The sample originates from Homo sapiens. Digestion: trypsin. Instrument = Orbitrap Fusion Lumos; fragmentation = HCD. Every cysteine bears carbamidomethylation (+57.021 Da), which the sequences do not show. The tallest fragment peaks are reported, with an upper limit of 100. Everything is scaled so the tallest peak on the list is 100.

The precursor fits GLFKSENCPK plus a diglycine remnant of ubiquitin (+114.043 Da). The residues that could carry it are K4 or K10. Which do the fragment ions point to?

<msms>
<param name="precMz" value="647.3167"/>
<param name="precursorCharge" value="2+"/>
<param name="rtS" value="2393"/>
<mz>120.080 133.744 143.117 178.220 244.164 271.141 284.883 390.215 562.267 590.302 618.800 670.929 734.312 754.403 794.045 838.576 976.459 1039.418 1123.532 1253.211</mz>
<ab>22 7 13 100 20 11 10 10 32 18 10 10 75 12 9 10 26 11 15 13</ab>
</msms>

So it is K4: GLFK(+114.04)SENCPK. With the modification on K4 there is a fit to y2 at 244.164 and y6 at 734.312; with it on K10 there is not.

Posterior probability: 0.99
Identified fragments: imm(F) 120.080 | a2 143.117 | y2 244.164 | int. FK(+114.04) 390.215 | y8(2+) 562.267 | y9(2+) 618.800 | y6 734.312 | y7 976.459 | y8 1123.532